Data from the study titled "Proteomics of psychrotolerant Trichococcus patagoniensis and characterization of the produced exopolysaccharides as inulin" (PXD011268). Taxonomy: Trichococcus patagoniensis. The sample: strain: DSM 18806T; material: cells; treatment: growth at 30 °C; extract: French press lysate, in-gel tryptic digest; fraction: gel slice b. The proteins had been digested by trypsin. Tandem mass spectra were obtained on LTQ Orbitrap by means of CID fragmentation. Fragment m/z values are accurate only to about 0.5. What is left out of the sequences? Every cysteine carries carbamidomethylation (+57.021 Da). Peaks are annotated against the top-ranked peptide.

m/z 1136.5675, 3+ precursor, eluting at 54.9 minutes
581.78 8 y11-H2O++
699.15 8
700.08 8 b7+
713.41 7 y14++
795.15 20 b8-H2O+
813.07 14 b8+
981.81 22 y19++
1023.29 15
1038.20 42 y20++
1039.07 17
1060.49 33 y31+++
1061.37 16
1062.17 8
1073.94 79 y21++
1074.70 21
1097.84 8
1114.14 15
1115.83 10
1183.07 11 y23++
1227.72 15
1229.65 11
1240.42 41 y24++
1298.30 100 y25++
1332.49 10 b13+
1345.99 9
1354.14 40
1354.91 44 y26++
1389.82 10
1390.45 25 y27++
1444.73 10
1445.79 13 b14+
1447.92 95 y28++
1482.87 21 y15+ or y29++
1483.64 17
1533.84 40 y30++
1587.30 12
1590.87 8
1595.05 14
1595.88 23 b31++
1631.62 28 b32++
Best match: DIITADAIDDAFALDM(ox)AM(ox)GGSTNTVLHTLALAK
Confidence: 0.90
Alternatives: none
Calculated monoisotopic mass: 3406.6636 Da
Error: +5.0 ppm
Intensity explained: 72%
Protein: Dihydroxy-acid dehydratase (ilvD, A0A2T5IPE6)
Species: Trichococcus patagoniensis
Observed mass: 3406.681 Da
Order not shown by the fragments: D1-I2, T4-A5, A11-F12, D15-G19, G20-L31